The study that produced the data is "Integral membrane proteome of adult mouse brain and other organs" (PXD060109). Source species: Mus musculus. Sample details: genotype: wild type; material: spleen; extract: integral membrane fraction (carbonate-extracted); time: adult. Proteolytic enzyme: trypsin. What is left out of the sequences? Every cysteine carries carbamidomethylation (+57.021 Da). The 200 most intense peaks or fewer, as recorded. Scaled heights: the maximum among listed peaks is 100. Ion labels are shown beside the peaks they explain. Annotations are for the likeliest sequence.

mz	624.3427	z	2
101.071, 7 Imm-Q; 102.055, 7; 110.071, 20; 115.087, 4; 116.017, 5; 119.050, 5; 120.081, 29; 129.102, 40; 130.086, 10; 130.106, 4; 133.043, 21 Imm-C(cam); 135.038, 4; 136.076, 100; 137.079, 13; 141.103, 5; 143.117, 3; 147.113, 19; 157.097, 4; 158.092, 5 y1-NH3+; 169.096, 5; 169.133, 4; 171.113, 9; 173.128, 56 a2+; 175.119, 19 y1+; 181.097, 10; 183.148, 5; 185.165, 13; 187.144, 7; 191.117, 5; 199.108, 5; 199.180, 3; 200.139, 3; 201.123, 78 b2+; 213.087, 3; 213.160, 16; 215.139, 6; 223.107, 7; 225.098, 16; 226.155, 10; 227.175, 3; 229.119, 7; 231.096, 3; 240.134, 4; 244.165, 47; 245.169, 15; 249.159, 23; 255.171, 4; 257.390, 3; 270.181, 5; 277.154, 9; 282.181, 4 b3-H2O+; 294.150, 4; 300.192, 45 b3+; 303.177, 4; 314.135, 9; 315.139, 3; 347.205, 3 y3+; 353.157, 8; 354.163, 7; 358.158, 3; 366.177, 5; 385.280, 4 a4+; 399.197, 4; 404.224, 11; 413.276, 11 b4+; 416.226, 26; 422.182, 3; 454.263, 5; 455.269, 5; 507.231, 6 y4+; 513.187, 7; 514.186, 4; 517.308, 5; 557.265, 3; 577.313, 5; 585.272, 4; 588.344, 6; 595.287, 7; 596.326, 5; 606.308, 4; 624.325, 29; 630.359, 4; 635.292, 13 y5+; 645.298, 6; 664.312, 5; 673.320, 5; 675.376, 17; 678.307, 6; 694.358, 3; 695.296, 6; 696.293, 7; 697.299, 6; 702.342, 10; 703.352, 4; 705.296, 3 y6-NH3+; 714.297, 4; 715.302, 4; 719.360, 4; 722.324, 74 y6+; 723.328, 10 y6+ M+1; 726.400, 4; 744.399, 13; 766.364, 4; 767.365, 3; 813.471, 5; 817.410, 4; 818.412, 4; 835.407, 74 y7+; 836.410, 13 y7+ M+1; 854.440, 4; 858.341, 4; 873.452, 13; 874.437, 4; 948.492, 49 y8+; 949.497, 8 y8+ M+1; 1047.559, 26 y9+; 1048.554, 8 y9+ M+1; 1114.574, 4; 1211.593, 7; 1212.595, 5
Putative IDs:
#1 SIVLLSQCTAR (firm, 99%)
Molecular formula: C52H94N16O17S | Share of listed intensity explained: 38% | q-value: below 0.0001 | Order not shown by the fragments: S1-I2, T9-A10